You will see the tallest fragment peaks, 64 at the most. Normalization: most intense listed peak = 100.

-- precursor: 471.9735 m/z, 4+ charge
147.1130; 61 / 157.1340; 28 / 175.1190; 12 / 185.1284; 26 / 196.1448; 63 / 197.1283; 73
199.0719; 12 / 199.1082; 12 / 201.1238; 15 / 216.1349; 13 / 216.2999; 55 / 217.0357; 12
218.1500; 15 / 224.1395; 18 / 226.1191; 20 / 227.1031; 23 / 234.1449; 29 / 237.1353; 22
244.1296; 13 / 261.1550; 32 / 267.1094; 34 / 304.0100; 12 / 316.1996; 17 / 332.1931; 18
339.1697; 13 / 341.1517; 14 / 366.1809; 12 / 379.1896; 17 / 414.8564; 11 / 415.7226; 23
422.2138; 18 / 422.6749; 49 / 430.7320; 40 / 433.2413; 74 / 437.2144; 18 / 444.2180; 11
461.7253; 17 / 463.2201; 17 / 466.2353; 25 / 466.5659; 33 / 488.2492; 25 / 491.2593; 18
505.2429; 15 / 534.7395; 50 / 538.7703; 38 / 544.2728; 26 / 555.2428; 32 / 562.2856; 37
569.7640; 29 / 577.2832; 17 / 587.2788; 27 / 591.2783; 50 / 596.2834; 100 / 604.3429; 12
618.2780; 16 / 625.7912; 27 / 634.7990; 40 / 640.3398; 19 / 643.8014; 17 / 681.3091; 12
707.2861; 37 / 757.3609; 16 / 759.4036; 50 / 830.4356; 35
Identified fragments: y(1) = 147.1130; y(2) = 261.1550; y(3) = 332.1931; y(4) = 433.2413; y(5) = 562.2856; b(2) = 267.1094; b(3) = 366.1809; b(4) = 437.2144; b(8)^2 = 461.7253; b(9)^2 = 505.2429; b(10)^2 = 569.7640; y(2)-NH3 = 244.1296; y(5)-H2O = 544.2728; b(11)-NH3^2 = 618.2780
Peptide: HEVAKPEMSENAETANK 99%
Precursor error: -1.8 ppm | Intensity explained: 23% | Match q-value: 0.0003 | Protein match: LIM domain and actin binding 1 (LIMA1, A0A3Q1MSV9) | Position in protein: 170-186 | Taxon: Bos taurus

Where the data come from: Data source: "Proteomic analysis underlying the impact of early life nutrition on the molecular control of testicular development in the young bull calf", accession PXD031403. Sample source (organism): Bos taurus. Recorded for this sample: material: testes parenchyma. Peptides were produced with trypsin as the protease. Acquired on Q Exactive with HCD.